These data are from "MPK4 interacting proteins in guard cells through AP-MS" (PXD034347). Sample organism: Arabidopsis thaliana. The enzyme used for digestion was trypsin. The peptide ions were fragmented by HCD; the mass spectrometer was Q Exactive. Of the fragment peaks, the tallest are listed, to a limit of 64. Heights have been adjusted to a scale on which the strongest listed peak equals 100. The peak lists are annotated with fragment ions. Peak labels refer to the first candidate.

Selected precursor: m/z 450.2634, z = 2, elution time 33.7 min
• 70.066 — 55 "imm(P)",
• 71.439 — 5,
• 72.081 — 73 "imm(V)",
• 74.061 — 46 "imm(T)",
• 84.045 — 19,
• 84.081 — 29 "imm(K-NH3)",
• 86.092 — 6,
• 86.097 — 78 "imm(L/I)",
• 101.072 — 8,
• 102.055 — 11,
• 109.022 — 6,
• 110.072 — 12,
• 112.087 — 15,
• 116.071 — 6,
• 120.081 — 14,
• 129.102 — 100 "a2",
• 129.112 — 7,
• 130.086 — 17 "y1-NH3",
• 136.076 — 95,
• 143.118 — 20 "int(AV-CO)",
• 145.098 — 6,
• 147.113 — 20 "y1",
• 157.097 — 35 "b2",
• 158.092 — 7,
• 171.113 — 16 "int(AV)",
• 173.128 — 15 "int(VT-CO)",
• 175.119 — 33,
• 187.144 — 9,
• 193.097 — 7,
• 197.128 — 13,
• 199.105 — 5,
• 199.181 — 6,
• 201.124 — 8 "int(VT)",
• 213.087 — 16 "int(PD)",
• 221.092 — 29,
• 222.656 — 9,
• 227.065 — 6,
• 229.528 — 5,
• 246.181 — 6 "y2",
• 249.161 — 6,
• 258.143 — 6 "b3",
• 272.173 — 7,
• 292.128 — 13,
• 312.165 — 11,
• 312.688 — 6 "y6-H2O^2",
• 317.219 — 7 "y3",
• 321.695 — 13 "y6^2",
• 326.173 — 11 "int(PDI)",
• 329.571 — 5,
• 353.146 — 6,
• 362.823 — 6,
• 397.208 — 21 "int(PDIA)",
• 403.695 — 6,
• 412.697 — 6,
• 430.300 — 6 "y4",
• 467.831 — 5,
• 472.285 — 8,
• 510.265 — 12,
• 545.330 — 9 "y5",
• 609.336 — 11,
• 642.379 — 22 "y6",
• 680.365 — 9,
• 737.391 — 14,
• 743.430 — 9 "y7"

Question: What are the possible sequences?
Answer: GVTPDIAVK, 0.99

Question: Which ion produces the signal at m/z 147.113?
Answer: mz=147.113; ion=y1; description=the last residue (K), charge 1+

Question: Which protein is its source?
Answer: Small ribosomal subunit protein uS7cz/uS7cy (rps7-A, P61841), residues 68 to 76 (other genes whose proteins hold it: 1).